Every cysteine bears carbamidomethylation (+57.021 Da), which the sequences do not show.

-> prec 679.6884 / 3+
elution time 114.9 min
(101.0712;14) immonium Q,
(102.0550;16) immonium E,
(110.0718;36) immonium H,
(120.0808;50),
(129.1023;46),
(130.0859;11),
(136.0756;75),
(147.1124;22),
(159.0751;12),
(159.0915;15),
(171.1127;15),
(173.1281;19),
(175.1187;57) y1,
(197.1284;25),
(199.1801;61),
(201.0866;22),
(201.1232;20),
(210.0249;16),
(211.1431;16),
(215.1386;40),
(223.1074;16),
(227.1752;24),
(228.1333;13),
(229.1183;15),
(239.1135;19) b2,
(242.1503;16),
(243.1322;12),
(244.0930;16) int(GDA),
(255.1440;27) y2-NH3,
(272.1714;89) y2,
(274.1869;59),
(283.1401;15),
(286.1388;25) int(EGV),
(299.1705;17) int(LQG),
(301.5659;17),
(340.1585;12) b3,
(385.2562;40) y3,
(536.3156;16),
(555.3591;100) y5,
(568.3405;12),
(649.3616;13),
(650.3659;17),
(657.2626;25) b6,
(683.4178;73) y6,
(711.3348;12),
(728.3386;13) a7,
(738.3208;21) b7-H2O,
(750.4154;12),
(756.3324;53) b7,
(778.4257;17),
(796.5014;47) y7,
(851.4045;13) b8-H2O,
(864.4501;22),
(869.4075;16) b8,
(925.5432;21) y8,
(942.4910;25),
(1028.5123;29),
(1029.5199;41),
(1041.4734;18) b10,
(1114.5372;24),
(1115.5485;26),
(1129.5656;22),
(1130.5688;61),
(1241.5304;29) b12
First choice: THTMEGVLGDAELQGIIPR (very high, 99%)
Mods: none; Molecular formula: C87H145N25O29S; Calculated mass: 2036.0361 Da; Precursor mass error: +3.6 ppm; Cleavages seen: 13 of 18; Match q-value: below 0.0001; Source protein: Kinesin-like protein (DPMN_149554, A0A9D4FG70); Position in protein: 104-122; Observed mass: 2036.043 Da

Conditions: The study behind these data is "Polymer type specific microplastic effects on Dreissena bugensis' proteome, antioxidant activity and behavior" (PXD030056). Taxonomy: Dreissena rostriformis bugensis. Conditions of this sample: material: digestive gland. The protease here was trypsin. Instrument used: Q Exactive HF-X.